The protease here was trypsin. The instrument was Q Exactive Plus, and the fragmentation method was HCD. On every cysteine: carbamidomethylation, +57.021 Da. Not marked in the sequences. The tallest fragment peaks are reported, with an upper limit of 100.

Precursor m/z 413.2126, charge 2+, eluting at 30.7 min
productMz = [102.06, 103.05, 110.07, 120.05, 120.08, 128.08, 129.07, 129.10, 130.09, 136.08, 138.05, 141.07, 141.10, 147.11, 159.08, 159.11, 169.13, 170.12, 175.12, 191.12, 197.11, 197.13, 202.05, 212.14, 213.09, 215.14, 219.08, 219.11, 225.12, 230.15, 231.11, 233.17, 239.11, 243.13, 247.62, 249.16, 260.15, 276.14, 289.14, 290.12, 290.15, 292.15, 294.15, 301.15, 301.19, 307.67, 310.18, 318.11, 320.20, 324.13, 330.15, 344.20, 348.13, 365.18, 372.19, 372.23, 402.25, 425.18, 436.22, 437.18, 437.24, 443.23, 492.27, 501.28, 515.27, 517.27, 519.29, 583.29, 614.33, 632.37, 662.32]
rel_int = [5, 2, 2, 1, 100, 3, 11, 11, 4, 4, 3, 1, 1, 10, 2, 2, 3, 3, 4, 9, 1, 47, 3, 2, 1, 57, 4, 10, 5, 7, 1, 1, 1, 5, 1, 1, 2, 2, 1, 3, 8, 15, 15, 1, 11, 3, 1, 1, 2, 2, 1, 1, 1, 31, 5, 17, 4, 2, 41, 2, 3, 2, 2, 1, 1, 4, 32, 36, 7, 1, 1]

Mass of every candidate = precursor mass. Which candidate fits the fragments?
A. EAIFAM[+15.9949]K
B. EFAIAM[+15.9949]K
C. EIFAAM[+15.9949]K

Best fit: C
Per candidate, the matched b and y ions number 3 for A, 3 for B and 7 for C.

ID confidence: very strong, 98%
Labelled peaks: a(1) at 102.06, Imm-F at 120.08, y(1)-H2O at 129.10, y(1)-NH3 at 130.09, y(1) at 147.11, int FA-CO at 191.12, a(2) at 215.14, int AM[+15.9949] at 219.08, int FA at 219.11, b(2)-H2O at 225.12, y(2)-CH4SO at 230.15, b(2) at 243.13, y(5)-CH4SO(2+) at 260.15, y(2)-H2O at 276.14, int AAM[+15.9949] at 290.12, int FAA at 290.15, y(5)(2+) at 292.15, y(2) at 294.15, y(3)-CH4SO at 301.19, y(3) at 365.18, b(3)-H2O at 372.19, y(4) at 436.22, b(4)-H2O at 443.23, y(5)-CH4SO at 519.29, y(5) at 583.29, y(6)-CH4SO at 632.37